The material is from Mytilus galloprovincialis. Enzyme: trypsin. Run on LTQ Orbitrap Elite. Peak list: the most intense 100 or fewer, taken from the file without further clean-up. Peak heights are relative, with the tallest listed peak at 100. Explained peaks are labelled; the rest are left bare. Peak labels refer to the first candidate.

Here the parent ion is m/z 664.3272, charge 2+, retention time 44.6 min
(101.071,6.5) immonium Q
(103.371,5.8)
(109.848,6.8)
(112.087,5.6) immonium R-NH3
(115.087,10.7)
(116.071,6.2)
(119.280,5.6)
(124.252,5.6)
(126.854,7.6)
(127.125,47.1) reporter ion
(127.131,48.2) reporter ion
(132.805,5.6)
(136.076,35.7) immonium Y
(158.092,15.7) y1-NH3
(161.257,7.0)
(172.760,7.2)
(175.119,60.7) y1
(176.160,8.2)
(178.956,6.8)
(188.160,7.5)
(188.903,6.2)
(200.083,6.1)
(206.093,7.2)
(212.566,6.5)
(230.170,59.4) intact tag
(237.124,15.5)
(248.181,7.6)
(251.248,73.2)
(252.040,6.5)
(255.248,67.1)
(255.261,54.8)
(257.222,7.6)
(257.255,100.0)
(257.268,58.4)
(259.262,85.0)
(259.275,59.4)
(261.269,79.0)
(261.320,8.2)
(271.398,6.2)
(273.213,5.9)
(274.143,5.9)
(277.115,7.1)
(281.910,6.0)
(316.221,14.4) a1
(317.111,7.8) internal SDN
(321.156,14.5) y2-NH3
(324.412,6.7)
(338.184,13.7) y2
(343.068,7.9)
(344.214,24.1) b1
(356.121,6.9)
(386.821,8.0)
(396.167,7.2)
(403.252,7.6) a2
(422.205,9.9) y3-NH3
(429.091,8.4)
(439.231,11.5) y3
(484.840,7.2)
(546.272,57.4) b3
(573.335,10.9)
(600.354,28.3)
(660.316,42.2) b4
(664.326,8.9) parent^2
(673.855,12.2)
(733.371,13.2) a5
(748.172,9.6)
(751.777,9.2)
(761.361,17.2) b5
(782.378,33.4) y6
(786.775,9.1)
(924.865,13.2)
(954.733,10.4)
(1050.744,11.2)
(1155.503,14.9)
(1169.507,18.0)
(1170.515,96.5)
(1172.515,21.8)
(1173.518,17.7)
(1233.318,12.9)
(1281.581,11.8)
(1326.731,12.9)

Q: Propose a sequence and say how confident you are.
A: [TMT6plex]-NSDNTQTYR 99%

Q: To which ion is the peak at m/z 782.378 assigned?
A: m/z 782.378 is y6: the last 6 residues (NTQTYR), charge 1+.